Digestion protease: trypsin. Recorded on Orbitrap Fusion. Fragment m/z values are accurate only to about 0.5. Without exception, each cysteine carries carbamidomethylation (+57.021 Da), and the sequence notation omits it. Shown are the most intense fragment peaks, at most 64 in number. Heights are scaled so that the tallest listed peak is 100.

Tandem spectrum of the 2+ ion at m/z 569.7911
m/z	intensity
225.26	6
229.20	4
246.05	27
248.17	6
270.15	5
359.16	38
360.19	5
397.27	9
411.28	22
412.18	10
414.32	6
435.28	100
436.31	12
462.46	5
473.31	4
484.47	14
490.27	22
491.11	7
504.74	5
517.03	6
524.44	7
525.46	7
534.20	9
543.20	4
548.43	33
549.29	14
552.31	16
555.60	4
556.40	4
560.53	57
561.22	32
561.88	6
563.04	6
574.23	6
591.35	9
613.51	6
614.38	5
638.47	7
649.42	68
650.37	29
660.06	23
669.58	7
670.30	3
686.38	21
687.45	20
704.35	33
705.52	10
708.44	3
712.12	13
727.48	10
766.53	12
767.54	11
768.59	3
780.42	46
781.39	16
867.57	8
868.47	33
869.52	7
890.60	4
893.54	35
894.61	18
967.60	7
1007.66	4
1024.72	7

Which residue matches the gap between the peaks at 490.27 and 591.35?
Here the gap is 101.08, a match for threonine (T) with its residue mass of 101.05.

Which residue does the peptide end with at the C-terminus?
R = arginine.

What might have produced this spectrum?
MNLMTIPYR
Estimated probability: 0.99

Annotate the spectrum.
229.20  b2-17
246.05  b2
359.16  b3
360.19  b3 M+1
435.28  y3
436.31  y3 M+1
473.31  b4-17
490.27  b4
491.11  b4 M+1
548.43  y4
549.29  y4 M+1
560.53  p-18^2+
574.23  b5-17
591.35  b5
649.42  y5
650.37  y5 M+1
686.38  b6-18
704.35  b6
705.52  b6 M+1
780.42  y6
781.39  y6 M+1
893.54  y7
894.61  y7 M+1
1007.66  y8